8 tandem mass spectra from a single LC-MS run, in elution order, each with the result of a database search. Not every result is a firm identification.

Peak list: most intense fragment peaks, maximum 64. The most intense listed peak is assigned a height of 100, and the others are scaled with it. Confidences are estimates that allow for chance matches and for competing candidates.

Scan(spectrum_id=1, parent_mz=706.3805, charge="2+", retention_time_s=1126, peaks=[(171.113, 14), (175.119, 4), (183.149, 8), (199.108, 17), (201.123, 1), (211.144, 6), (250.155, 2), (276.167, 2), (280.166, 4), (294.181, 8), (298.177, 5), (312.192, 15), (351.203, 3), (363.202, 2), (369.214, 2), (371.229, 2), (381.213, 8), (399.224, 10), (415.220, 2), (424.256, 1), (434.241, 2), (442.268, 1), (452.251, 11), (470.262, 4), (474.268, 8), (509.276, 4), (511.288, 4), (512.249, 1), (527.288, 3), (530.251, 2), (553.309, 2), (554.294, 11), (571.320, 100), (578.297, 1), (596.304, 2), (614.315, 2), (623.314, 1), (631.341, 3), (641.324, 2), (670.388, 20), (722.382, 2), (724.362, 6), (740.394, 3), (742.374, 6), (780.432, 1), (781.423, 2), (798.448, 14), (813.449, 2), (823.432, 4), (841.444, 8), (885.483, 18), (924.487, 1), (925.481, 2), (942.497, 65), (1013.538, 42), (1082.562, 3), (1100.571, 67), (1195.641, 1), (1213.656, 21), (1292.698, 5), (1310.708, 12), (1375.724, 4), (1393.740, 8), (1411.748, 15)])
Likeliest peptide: TPLSAGSQVPPTTR - very strong, 99%
Ions assigned: a2 (171.113) | y1 (175.119) | int PL-CO (183.149) | b2 (199.108) | int LS (201.123) | int PL (211.144) | y2 (276.167) | int PLS-H2O (280.166) | b3-H2O (294.181) | int PLS (298.177) | b3 (312.192) | int PLSA (369.214) | a4 (371.229) | b4-H2O (381.213) | b4 (399.224) | y8-H2O(2+) (434.241) | a5 (442.268) | b5-H2O (452.251) | b5 (470.262) | y4 (474.268) | b6-H2O (509.276) | b6 (527.288) | y5-H2O (553.309) | y5-NH3 (554.294) | y5 (571.320) | b7-H2O (596.304) | b7 (614.315) | y6 (670.388) | b8-H2O (724.362) | b8 (742.374) | y7-H2O (780.432) | y7-NH3 (781.423) | y7 (798.448) | a9 (813.449) | b9-H2O (823.432) | b9 (841.444) | y8 (885.483) | y9-H2O (924.487) | y9-NH3 (925.481) | y9 (942.497) | y10 (1013.538) | y11-H2O (1082.562) | y11 (1100.571) | y12-H2O (1195.641) | y12 (1213.656) | y13-H2O (1292.698) | y13 (1310.708) | precursor (1411.748)

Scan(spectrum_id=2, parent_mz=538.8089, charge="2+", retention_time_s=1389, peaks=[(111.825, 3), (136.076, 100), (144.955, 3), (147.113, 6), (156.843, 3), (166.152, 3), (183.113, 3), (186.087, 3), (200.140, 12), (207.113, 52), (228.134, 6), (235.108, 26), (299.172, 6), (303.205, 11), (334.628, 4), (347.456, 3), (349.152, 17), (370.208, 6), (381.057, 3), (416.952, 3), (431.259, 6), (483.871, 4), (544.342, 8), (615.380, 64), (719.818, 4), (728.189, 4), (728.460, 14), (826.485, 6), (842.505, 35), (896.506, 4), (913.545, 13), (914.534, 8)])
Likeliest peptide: YANIALQGVK - very strong, 99%
Ions assigned: immonium Y (136.076) | y1 (147.113) | int AN (186.087) | int NI-CO (200.140) | a2 (207.113) | int NI (228.134) | b2 (235.108) | int ANI (299.172) | y3 (303.205) | b3 (349.152) | int ANIA (370.208) | y4 (431.259) | y5 (544.342) | y6 (615.380) | y7 (728.460) | y8 (842.505) | y9-NH3 (896.506) | y9 (913.545)

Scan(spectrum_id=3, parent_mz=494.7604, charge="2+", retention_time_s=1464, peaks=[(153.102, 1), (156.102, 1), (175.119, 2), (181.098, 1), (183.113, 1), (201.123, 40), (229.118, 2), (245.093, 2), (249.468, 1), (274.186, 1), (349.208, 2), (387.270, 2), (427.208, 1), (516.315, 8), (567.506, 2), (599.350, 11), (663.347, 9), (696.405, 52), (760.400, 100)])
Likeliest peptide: DLPM[+15.9949]ELVR - strong, 95%
Ions assigned: y1 (175.119) | a2 (201.123) | b2 (229.118) | int PM[+15.9949] (245.093) | y2 (274.186) | y3 (387.270) | y4 (516.315) | y5-CH4SO (599.350) | y5 (663.347) | y6-CH4SO (696.405) | y6 (760.400)

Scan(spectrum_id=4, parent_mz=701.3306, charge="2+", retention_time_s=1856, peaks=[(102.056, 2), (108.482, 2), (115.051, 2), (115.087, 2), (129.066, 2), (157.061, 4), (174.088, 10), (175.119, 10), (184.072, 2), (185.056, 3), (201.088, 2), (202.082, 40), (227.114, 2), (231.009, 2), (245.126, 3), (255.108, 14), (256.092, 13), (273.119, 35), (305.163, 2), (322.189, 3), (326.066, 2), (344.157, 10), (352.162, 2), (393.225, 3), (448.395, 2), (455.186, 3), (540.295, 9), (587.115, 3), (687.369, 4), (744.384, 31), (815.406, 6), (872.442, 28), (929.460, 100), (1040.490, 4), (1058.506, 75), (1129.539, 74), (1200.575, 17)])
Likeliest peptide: NSAAEGGAGFFAFR - very strong, 99%
Ions assigned: immonium E (102.056) | int GG (115.051) | int GA (129.066) | a2 (174.088) | y1 (175.119) | b2-H2O (184.072) | b2-NH3 (185.056) | int AE (201.088) | b2 (202.082) | a3 (245.126) | b3-H2O (255.108) | b3-NH3 (256.092) | b3 (273.119) | y2-NH3 (305.163) | y2 (322.189) | b4 (344.157) | y3 (393.225) | b5-H2O (455.186) | y4 (540.295) | y5 (687.369) | y6 (744.384) | y8 (872.442) | y9 (929.460) | y10-H2O (1040.490) | y10 (1058.506) | y11 (1129.539) | y12 (1200.575)

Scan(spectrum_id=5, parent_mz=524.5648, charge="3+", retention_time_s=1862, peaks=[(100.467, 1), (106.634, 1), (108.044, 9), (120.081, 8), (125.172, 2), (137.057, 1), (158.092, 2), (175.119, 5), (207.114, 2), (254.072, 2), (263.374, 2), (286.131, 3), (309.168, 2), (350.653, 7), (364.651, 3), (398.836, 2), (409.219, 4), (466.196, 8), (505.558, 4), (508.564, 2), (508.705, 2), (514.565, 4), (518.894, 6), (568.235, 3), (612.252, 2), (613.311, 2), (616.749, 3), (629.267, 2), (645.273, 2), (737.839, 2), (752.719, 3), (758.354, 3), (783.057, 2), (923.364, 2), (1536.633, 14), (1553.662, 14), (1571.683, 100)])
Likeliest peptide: no reliable match

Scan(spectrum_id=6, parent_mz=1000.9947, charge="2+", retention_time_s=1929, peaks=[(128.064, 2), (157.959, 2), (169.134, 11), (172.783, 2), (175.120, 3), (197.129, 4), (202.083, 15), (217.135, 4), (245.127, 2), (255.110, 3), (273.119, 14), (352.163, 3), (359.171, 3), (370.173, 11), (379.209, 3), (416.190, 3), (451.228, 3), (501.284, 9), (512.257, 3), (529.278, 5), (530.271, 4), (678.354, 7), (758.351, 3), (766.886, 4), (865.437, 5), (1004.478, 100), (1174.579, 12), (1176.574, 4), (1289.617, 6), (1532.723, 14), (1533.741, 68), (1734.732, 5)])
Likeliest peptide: NSAPVPFNGLPGGDAVEGFR - strong, 90%
Ions assigned: int PV-CO (169.134) | y1 (175.120) | int PV (197.129) | b2 (202.083) | a3 (245.127) | b3-H2O (255.110) | b3 (273.119) | b4-H2O (352.163) | int PFN (359.171) | b4 (370.173) | y3 (379.209) | int PFNG (416.190) | b5-H2O (451.228) | int PFNGL (529.278) | y6 (678.354) | y15-NH3(2+) (758.351) | y15(2+) (766.886) | y10 (1004.478) | y12 (1174.579) | y15 (1532.723)

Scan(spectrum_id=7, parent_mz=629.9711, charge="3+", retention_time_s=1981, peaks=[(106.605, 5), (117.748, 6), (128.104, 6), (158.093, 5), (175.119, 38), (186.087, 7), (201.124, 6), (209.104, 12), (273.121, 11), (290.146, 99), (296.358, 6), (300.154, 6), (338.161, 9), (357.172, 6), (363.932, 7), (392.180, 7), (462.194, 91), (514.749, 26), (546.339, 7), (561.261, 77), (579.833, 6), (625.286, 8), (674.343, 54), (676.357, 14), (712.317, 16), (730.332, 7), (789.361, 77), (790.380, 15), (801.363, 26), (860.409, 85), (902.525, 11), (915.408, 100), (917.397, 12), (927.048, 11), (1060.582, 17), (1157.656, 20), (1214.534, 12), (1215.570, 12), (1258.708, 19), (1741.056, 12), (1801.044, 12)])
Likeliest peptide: HAFWTSANLADLVGDDR - very strong, 99%
Ions assigned: y1-NH3 (158.093) | y1 (175.119) | int AN (186.087) | b2 (209.104) | y2-NH3 (273.121) | y2 (290.146) | int LAD (300.154) | b3-H2O (338.161) | b7-H2O(2+) (392.180) | y4 (462.194) | b9(2+) (514.749) | y5 (561.261) | b5-H2O (625.286) | y6 (674.343) | b6-H2O (712.317) | b6 (730.332) | y7 (789.361) | b7 (801.363) | y8 (860.409) | b8 (915.408)

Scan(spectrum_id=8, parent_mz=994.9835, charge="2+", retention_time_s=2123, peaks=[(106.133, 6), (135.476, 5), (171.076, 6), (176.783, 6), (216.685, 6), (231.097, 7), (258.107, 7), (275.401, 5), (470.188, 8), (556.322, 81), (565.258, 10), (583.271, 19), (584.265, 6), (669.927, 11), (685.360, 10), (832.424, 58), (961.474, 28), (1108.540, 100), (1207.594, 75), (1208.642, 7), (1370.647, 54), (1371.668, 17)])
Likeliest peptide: ETSTSLYVFEFEPNGLR - very strong, 99%
Ions assigned: b2 (231.097) | y5 (556.322) | y6 (685.360) | y7 (832.424) | y8 (961.474) | y9 (1108.540) | y10 (1207.594) | y11 (1370.647)

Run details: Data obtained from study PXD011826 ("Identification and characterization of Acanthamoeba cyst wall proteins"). This sample is of Acanthamoeba castellanii str. Neff origin. The sample: strain: Neff; material: purified mature cyst walls. Digestion of the proteins employed trypsin.